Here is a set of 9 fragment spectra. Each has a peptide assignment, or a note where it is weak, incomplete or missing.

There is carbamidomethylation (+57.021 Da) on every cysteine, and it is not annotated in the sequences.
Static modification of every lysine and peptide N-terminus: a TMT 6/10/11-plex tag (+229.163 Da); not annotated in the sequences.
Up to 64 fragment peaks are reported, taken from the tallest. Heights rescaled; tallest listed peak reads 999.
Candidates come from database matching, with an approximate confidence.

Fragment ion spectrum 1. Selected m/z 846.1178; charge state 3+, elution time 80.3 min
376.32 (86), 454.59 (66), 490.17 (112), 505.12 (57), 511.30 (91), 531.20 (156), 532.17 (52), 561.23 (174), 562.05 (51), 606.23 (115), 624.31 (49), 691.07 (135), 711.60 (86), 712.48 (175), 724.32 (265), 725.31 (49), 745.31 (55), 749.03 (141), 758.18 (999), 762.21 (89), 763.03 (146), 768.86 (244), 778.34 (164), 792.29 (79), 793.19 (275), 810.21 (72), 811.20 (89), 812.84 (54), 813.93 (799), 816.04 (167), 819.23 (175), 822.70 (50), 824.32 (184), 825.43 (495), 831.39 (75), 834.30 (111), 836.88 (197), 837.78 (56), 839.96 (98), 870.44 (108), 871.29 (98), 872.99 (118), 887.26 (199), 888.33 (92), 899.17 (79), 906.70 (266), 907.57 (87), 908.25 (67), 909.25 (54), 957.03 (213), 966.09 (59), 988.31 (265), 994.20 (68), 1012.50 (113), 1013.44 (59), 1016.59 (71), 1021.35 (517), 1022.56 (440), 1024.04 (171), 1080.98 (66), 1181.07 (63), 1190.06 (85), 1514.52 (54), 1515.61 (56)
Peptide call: no peptide assigned

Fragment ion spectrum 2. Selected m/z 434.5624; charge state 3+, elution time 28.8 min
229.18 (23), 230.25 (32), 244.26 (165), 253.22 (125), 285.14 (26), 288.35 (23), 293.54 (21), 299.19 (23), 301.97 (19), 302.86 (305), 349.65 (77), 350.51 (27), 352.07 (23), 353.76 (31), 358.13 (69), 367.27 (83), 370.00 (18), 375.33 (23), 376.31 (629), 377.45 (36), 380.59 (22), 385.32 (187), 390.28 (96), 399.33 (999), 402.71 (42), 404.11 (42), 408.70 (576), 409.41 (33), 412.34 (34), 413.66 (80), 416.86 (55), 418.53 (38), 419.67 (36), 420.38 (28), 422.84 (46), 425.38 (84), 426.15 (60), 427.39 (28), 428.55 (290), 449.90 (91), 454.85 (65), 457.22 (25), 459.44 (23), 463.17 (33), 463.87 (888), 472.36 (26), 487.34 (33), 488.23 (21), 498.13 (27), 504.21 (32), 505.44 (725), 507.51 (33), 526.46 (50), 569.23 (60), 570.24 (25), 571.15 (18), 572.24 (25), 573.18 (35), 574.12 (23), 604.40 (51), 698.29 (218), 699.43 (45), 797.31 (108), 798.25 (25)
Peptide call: GT[Phospho]TEVEK
Probability: 60%
Alternatives: GTT[Phospho]EVEK [30%]; other [10%]
The peaks do not settle the modification site.
Ions assigned (first sequence): {"253.22": "y2++", "302.86": "y3++", "367.27": "y4++", "376.31": "y1", "377.45": "y1 isotope", "390.28": "b5-H2O++", "399.33": "b5++", "408.70": "y5-H2O++", "428.55": "prec-H2O+++", "463.87": "b6++", "487.34": "y2-H2O", "505.44": "y2", "569.23": "b3", "570.24": "b3 isotope", "604.40": "y3", "698.29": "b4", "797.31": "b5", "798.25": "b5 isotope"}

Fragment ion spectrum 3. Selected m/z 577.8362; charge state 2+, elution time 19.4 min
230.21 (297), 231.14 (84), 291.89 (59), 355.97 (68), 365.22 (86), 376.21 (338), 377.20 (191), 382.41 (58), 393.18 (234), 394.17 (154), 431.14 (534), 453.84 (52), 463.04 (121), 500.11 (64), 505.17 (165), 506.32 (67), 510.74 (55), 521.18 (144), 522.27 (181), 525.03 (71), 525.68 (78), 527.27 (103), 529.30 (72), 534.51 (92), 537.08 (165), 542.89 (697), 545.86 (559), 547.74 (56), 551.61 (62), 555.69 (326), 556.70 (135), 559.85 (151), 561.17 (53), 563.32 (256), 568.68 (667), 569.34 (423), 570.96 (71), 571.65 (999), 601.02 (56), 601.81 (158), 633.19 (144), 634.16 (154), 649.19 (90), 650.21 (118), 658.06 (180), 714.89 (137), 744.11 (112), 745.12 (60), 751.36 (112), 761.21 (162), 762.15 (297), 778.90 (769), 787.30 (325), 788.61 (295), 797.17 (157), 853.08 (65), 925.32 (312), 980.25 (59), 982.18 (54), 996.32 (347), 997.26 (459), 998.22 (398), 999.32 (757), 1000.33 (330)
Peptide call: no peptide assigned

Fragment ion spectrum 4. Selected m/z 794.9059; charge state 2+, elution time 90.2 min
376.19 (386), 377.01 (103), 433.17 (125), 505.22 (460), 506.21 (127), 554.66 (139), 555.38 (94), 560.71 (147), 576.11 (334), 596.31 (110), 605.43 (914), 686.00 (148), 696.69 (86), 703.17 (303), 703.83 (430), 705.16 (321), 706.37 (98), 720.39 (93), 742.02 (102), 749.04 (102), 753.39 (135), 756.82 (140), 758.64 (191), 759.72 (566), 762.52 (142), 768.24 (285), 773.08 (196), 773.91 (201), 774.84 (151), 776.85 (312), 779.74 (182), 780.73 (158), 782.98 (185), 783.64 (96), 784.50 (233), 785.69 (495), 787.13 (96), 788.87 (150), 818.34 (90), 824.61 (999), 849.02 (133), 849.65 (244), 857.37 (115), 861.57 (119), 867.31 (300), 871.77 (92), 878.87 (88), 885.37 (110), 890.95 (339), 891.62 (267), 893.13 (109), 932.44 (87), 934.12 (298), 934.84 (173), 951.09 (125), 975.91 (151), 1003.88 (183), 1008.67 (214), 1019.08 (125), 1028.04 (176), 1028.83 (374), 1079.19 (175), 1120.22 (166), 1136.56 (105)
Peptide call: none found

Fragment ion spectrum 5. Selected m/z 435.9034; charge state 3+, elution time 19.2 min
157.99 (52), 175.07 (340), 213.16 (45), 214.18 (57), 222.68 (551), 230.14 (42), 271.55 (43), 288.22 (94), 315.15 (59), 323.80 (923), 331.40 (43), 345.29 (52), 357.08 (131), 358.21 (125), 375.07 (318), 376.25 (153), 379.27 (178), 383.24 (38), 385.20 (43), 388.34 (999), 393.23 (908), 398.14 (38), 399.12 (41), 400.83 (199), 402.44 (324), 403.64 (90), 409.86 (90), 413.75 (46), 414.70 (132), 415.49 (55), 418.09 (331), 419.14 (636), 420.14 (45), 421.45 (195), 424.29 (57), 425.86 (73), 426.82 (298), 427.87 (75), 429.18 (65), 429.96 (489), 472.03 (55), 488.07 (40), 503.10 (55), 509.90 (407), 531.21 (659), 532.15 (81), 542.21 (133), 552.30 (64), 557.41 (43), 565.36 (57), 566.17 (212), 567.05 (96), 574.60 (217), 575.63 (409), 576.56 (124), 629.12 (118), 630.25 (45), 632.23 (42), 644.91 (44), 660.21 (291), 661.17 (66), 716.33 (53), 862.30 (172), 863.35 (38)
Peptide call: TAEESDRLR
Probability: 90%
Ions assigned: {"157.99": "y1-NH3", "175.07": "y1", "222.68": "y3++", "288.22": "y2", "323.80": "y5++", "379.27": "y6-H2O++", "388.34": "y6++", "429.96": "prec-H2O+++", "509.90": "b7++", "531.21": "b3", "532.15": "b3 isotope", "542.21": "y4-NH3", "566.17": "b8++", "660.21": "b4", "661.17": "b4 isotope", "862.30": "b6", "863.35": "b6 isotope"}

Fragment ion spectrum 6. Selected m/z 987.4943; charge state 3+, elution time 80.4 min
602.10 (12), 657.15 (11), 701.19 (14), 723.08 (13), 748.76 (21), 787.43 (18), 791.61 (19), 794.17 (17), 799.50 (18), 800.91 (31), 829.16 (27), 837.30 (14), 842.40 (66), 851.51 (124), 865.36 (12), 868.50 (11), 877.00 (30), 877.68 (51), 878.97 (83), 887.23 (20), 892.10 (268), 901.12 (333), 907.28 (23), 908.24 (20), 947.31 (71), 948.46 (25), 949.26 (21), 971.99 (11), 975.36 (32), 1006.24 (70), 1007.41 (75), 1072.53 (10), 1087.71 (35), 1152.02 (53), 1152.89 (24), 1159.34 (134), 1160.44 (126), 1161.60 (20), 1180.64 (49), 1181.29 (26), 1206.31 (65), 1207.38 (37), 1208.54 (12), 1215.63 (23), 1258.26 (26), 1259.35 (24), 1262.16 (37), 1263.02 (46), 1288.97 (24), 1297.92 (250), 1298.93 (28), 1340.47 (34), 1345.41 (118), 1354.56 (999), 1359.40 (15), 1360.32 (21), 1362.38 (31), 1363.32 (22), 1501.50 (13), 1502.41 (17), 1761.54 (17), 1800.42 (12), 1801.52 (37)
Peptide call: unassigned

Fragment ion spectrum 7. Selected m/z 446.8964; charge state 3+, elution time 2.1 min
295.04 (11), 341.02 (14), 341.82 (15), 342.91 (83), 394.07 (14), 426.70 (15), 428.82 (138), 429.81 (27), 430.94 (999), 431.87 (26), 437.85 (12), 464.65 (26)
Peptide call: no reliable match

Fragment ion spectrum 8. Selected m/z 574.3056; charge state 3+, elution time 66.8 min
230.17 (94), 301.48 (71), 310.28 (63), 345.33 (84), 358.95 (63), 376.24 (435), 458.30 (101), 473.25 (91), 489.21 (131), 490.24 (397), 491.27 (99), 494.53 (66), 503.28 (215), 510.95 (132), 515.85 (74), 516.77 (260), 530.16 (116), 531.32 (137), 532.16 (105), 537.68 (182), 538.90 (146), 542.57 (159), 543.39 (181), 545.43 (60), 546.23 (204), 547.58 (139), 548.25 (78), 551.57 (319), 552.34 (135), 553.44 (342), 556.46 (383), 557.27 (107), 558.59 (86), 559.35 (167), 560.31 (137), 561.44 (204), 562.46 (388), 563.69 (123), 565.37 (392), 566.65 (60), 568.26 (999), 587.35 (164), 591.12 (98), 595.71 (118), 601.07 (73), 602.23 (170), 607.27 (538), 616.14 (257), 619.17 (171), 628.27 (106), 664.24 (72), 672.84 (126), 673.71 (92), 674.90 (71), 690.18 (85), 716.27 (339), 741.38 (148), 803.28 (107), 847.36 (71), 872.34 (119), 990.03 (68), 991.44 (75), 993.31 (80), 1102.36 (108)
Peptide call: unknown

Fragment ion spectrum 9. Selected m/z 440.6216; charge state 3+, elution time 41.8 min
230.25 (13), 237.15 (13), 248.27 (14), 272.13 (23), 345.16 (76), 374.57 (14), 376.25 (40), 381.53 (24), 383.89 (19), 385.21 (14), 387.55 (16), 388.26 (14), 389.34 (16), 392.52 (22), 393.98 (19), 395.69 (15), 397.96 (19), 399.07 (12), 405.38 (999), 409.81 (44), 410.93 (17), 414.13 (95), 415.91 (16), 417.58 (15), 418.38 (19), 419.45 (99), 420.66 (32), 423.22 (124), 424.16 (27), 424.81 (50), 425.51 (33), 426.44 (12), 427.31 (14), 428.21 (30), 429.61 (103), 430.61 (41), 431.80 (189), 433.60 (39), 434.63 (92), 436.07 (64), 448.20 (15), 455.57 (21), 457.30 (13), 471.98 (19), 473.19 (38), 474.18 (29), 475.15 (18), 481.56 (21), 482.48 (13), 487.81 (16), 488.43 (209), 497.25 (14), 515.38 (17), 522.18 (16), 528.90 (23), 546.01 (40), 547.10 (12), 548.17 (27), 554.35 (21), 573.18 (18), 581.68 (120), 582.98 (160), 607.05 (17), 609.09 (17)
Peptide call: not identified

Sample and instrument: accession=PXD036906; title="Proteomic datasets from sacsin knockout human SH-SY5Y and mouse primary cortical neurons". The biological material was derived from Mus musculus. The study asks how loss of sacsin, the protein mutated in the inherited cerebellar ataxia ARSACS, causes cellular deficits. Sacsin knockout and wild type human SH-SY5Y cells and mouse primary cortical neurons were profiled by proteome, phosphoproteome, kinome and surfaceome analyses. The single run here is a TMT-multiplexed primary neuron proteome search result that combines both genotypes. Enzyme: trypsin. For these spectra the fragmentation method was CID. MS2 resolution: low (0.5 m/z tolerance).